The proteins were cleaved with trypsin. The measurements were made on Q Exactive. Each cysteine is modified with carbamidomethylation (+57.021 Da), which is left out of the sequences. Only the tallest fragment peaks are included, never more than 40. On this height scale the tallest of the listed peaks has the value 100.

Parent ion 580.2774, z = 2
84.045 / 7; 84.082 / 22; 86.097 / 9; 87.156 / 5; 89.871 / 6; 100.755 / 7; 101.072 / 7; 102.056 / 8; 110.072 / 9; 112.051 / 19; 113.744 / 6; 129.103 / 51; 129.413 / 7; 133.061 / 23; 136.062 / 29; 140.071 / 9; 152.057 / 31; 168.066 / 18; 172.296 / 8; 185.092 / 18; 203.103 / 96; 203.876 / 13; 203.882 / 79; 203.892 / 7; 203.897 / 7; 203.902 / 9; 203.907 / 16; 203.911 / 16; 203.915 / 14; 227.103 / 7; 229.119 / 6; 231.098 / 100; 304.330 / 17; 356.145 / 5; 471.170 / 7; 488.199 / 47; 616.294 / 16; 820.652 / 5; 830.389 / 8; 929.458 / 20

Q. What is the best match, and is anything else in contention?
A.
- TEVDVKPEEN, probability 99%

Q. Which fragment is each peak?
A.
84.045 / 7 immonium E-18; 84.082 / 22 immonium K-17; 86.097 / 9 none; 87.156 / 5 none; 89.871 / 6 none; 100.755 / 7 none; 101.072 / 7 none; 102.056 / 8 immonium E; 110.072 / 9 none; 112.051 / 19 none; 113.744 / 6 none; 129.103 / 51 none; 129.413 / 7 none; 133.061 / 23 y1; 136.062 / 29 none; 140.071 / 9 none; 152.057 / 31 none; 168.066 / 18 none; 172.296 / 8 none; 185.092 / 18 none; 203.103 / 96 a2; 203.876 / 13 none; 203.882 / 79 none; 203.892 / 7 none; 203.897 / 7 none; 203.902 / 9 none; 203.907 / 16 none; 203.911 / 16 none; 203.915 / 14 none; 227.103 / 7 int(PE); 229.119 / 6 int(EV); 231.098 / 100 b2; 304.330 / 17 none; 356.145 / 5 int(PEE); 471.170 / 7 y4-17; 488.199 / 47 y4; 616.294 / 16 y5; 820.652 / 5 none; 830.389 / 8 y7; 929.458 / 20 y8

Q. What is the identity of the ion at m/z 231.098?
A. m/z 231.098 is identified as b2, representing the first 2 residues (TE), charge 1+.

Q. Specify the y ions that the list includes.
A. y1, y4, y5, y7 and y8.